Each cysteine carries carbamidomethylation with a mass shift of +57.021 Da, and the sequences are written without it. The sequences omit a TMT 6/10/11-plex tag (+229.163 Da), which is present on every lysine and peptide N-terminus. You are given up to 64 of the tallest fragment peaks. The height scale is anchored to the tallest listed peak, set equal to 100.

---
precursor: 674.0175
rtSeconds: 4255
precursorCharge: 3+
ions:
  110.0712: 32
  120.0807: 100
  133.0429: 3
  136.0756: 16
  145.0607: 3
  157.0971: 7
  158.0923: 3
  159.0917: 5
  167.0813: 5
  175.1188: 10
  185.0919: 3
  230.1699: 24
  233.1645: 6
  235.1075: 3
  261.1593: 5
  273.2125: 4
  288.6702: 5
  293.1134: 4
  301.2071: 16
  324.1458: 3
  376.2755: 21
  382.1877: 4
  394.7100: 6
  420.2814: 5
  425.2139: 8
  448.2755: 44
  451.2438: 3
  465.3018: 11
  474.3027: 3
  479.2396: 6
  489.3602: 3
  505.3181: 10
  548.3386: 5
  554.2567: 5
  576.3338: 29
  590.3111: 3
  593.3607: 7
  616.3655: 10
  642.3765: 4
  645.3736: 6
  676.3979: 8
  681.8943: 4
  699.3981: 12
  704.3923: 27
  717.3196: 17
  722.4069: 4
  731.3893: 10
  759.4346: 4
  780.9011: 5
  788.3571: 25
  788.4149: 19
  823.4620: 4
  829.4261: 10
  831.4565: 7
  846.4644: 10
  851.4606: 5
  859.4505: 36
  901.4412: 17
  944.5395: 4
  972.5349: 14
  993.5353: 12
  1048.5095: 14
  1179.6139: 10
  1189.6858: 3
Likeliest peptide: AFPAN(deam)GALFLAYEYSR (confidence 99%)
Calculated monoisotopic mass: 2019.0305 Da | Error: +0.1 ppm | Bond coverage: 13 of 15 | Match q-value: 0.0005 | Protein match: Mitochondrial ornithine transporter 1 (Slc25a15, Q9WVD5) | Order not shown by the fragments: P3-A4, Y14-S15
What each peak is: [(175.1188, "y1"), (425.2139, "y3"), (554.2567, "y4"), (717.3196, "y5"), (788.3571, "y6"), (901.4412, "y7"), (1048.5095, "y8"), (301.2071, "b1"), (448.2755, "b2"), (616.3655, "b4"), (731.3893, "b5"), (788.4149, "b6"), (859.4505, "b7"), (972.5349, "b8"), (158.0923, "y1-NH3"), (273.2125, "a1"), (420.2814, "a2"), (831.4565, "a7"), (944.5395, "a8"), (233.1645, "int LF-CO"), (235.1075, "int AY"), (261.1593, "int LF"), (293.1134, "int YE"), (120.0807, "immonium F"), (136.0756, "immonium Y"), (230.1699, "whole tag")]

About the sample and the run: Sample organism: Mus musculus. Conditions of this sample: strain: C57BL/6N; sex: male and female mixed in TMT set. The proteins had been digested by trypsin. Spectra were recorded on Orbitrap Exploris 240 using HCD fragmentation.